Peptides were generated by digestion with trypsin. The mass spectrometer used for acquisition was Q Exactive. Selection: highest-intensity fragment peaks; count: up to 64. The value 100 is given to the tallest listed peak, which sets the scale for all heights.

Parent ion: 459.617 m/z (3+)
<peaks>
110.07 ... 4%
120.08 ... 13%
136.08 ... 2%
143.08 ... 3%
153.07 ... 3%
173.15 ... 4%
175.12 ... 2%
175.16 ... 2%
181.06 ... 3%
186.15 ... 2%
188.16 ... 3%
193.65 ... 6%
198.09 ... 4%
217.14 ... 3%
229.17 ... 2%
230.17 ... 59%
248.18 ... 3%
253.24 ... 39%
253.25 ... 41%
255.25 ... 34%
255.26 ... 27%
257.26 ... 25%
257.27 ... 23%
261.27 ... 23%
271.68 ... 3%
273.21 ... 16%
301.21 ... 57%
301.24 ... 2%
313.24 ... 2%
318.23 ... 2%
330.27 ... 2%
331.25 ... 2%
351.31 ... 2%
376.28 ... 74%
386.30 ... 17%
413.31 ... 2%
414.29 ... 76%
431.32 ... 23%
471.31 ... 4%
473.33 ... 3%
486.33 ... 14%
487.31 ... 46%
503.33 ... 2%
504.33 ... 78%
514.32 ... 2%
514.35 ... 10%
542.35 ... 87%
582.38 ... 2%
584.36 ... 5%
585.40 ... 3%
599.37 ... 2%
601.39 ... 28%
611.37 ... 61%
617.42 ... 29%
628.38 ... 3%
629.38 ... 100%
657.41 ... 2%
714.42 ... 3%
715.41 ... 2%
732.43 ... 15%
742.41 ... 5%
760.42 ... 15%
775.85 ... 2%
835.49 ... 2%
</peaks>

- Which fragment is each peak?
  cleaved tag 230.17
a1 273.21
b1 301.21
y1 376.28
a2 386.30
b2 414.29
y2-H2O 486.33
y2-NH3 487.31
y2 504.33
a3 514.35
b3 542.35
a4 601.39
b4-H2O 611.37
y3 617.42
b4 629.38
a5 732.43
b5-H2O 742.41
b5 760.42
y5 835.49

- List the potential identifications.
  (tmt)-AIQSMIQK(tmt)
Reliability: 99%